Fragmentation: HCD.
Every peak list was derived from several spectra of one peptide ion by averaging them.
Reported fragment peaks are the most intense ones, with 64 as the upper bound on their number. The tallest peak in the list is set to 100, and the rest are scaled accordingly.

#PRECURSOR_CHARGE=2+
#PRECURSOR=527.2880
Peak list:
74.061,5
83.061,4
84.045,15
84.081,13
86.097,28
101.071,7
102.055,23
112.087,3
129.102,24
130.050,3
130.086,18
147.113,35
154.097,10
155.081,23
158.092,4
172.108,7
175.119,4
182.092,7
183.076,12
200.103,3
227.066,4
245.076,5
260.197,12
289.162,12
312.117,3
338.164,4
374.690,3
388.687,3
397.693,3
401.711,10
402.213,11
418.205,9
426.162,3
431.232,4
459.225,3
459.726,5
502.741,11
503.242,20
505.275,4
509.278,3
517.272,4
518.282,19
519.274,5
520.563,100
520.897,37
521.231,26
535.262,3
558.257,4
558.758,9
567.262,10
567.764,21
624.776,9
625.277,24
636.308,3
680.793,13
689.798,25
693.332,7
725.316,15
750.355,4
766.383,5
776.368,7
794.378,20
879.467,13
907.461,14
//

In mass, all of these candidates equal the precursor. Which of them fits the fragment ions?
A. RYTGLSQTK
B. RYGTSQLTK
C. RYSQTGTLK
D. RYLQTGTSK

RYSQTGTLK, listed as C. Matched b and y ions per candidate: 2 for A, 3 for B, 8 for C and 2 for D.

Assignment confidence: 99%
Ions assigned: 74.061 immonium T; 84.045 immonium Q-NH3; 84.081 immonium K-NH3; 86.097 immonium L/I; 101.071 immonium Q; 112.087 immonium R-NH3; 129.102 y1-H2O; 130.086 y1-NH3; 147.113 y1; 260.197 y2; 338.164 b6-H2O++; 388.687 b7-H2O++; 397.693 b7++; 518.282 prec-H2O++; 535.262 b4; 636.308 b5; 693.332 b6; 766.383 a7; 776.368 b7-H2O; 794.378 b7; 879.467 a8; 907.461 b8